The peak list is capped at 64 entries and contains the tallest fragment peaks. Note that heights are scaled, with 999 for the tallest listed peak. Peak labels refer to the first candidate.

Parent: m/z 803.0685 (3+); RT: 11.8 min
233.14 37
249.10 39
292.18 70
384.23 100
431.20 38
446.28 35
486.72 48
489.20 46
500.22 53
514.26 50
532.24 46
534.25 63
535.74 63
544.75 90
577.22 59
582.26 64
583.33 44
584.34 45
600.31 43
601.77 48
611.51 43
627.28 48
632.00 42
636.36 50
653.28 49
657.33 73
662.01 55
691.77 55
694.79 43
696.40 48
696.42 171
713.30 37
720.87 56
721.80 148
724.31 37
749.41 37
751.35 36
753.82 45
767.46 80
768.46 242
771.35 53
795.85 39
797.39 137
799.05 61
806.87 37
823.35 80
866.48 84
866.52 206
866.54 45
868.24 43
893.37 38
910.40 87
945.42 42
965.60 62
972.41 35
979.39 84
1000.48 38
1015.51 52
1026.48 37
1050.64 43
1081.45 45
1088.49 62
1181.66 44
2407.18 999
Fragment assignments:
292.18	y5 2+
384.23	y7 2+
446.28	y4
583.33	y5
696.42	y6
713.30	b14-NH3 2+
721.80	b14 2+
749.41	y14 2+
767.46	y7
771.35	b15 2+
797.39	p-NH3 3+
823.35	b8
866.48	y16 2+
866.52	y8
893.37	b9-NH3
910.40	b9
965.60	y9
979.39	b10-H2O
1081.45	b11-NH3
1181.66	y11
2407.18	p
Proposed sequence: (-17.03)-QQNAHGGFSSTQDTVVALHALSR
How sure: 90%
Close rivals: -
Formula: C102H159N33O35
Calculated mass: 2406.1676 Da
Error: +6.7 ppm
Intensity explained: 54%
Measured neutral mass: 2406.184 Da
Order taken from the database: Q1-G7, S10-Q12, D13-T14, A20-R23

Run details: Digestion enzyme: trypsin.